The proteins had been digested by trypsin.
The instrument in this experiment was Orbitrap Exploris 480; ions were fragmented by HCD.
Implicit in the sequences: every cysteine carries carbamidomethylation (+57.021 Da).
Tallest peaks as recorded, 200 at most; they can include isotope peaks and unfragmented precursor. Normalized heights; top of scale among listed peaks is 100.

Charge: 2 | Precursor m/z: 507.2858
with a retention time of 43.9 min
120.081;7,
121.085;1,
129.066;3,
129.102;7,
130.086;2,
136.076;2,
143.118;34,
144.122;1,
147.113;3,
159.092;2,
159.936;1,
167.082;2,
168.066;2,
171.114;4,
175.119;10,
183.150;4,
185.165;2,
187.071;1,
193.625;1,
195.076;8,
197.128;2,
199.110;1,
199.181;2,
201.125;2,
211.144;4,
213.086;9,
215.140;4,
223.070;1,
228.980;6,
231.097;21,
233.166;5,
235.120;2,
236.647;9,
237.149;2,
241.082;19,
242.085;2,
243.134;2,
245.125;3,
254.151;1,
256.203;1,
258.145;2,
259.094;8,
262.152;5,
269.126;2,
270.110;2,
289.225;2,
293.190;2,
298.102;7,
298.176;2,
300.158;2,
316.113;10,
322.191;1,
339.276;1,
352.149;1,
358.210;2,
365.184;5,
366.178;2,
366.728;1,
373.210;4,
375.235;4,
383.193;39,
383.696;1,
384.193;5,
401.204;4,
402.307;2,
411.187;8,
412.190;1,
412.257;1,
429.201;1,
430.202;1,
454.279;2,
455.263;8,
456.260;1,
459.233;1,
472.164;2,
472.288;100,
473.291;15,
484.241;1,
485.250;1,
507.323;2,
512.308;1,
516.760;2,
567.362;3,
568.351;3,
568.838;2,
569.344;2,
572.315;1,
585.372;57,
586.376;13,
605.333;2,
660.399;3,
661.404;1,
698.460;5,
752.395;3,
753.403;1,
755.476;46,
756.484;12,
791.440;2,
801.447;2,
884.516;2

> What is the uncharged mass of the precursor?
The value is 1012.557 Da, the product of (m/z − 1.00728) and 2.

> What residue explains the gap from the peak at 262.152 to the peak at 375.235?
The spacing of 113.083 matches leucine or isoleucine (L/I), whose residue mass is 113.084.

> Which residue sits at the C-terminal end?
Arginine, R.

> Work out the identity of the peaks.
y(1) +R = 175.12 | y(2) +S = 262.15 | y(3) +L = 375.24 | y(4) +P = 472.29 | y(4)++ = 236.65 | y(5) +L = 585.37 | y(5)++ = 293.19 | y(6) +I = 698.46 | y(7) +G = 755.48 | y(8) +E = 884.52 | b(2) +EE = 259.09 | b(3) +G = 316.11 | b(4) +I = 429.20 | y(2)-NH3 = 245.13 | y(3)-NH3 = 358.21 | y(4)-H2O = 454.28 | y(4)-NH3 = 455.26 | y(5)-H2O = 567.36 | y(5)-NH3 = 568.35 | b(2)-H2O = 241.08 | b(3)-H2O = 298.10 | b(4)-H2O = 411.19 | a(2) = 231.10 | a(4) = 401.20 | internal GI-CO = 143.12 | internal GI = 171.11 | internal LP-CO = 183.15 | internal EG = 187.07 | internal LS = 201.13 | internal LP = 211.14 | internal PLS = 298.18 | internal EGI = 300.16 | internal GI-CO M+1 = 144.12 | y(4)++ M+1 = 237.15 | b(2)-H2O M+1 = 242.09 | b(4)-H2O M+1 = 412.19 | y(4) M+1 = 473.29 | y(5) M+1 = 586.38 | y(7) M+1 = 756.48

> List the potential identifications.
{"EEGILPLSR": 0.99}

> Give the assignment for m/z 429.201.
mz=429.201; ion=b(4); description=the first 4 residues (EEGI), charge 1+

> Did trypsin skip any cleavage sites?
None.

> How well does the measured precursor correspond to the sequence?
Theoretical m/z 507.2849; mass error +1.7 ppm.